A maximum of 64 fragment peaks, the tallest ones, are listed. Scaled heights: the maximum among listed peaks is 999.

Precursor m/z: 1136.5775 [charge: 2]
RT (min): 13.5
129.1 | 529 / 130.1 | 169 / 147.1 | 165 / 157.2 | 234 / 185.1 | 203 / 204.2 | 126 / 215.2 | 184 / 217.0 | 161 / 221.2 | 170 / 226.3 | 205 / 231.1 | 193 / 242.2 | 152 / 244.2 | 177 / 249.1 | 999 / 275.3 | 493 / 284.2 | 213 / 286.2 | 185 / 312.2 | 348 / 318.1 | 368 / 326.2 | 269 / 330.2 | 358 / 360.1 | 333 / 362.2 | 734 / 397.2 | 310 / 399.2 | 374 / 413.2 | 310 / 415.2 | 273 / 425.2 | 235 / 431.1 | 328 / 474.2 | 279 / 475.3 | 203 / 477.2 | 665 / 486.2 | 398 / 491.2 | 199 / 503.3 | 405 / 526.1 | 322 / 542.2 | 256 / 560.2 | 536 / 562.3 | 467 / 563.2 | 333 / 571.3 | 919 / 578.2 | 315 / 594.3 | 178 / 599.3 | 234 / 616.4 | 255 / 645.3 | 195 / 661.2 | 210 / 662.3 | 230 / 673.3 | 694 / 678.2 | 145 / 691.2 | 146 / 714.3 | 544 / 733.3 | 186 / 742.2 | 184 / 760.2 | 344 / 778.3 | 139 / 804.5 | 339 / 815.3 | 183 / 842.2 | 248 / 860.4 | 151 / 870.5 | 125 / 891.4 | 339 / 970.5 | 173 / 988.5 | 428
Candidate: M(ox)TLDTLSIYETPSMGLLDKK
Match probability: 99%
Runners-up: n/a
Precursor error: +1.2 ppm
Cleavages seen: 13 of 19
Peak labels: 129.1 y1-H2O | 147.1 y1 | 221.2 a2 | 231.1 b2-H2O | 249.1 b2 | 275.3 y2 | 362.2 b3 | 477.2 b4 | 503.3 y4 | 560.2 b5-H2O | 578.2 b5 | 599.3 y5-NH3 | 616.4 y5 | 673.3 y6 | 691.2 b6 | 778.3 b7 | 804.5 y7 | 891.4 b8 or y8 | 970.5 y9-H2O | 988.5 y9

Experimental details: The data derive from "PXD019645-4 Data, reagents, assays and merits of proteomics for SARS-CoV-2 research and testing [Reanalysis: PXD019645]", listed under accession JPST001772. Spectral libraries for DIA and PRM assays of viral proteins were also generated. Enzyme: trypsin. What were the spectra measured on? Orbitrap Fusion Lumos. Fragment m/z values are accurate only to about 0.5.